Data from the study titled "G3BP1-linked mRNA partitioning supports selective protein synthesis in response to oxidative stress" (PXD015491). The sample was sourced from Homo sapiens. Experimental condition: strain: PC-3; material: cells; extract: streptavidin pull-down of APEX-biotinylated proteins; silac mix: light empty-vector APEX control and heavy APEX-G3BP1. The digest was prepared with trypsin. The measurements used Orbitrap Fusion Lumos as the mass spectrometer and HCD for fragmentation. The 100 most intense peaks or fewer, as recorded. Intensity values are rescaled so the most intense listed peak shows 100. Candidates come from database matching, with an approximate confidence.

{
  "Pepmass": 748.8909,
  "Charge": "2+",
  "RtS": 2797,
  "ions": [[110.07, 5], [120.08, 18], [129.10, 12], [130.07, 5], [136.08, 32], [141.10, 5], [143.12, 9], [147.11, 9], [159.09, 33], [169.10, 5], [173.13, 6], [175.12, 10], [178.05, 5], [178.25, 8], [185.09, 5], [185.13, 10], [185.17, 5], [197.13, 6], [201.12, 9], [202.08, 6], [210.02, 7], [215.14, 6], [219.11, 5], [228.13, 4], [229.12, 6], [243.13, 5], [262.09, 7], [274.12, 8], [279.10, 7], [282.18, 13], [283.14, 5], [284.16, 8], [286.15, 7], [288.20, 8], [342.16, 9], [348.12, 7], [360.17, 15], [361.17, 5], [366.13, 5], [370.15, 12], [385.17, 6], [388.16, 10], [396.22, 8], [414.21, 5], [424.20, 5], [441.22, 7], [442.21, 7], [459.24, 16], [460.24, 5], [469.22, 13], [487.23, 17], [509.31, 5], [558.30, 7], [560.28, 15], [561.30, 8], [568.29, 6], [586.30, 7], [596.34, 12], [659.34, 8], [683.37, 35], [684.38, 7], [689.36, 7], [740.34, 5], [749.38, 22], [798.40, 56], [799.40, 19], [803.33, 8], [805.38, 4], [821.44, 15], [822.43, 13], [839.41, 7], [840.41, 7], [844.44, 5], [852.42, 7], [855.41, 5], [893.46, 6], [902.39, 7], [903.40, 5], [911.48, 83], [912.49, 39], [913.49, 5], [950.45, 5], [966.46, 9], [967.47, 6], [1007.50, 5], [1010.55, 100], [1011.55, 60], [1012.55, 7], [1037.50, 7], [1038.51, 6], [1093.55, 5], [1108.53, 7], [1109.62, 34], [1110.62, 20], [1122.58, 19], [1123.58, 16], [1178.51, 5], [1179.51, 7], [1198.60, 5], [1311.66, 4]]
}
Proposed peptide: GGSWVVIDSSINPR[+10.0083]
Confidence: secure, 99%
PTMs: a heavy SILAC label on R14
Calculated mass: 1495.7659 Da
Mass error: +0.9 ppm
Bonds covered: 11 of 13
Source protein: Acetyl-CoA carboxylase 1 (ACACA, Q13085)
Order not shown by the fragments: G1-S3
Interpreted peaks: imm. W 159.09; SI-CO internal 173.13; y(1) 185.13; SI internal 201.12; b(3) 202.08; IN internal 228.13; ID internal 229.12; SW internal 274.12; y(2) 282.18; WV internal 286.15; a(4) 360.17; a(4) 13C 361.17; b(4)-H2O 370.15; b(4) 388.16; y(3) 396.22; a(5) 459.24; a(5) 13C 460.24; b(5)-H2O 469.22; b(5) 487.23; y(4) 509.31; a(6) 558.30; b(6)-H2O 568.29; b(6) 586.30; y(5) 596.34; y(6) 683.37; y(6) 13C 684.38; y(7) 798.40; y(7) 13C 799.40; y(8)-H2O 893.46; y(8) 911.48; y(8) 13C 912.49; y(8) 13C2 913.49; y(9) 1010.55; y(9) 13C 1011.55; y(10) 1109.62; y(10) 13C 1110.62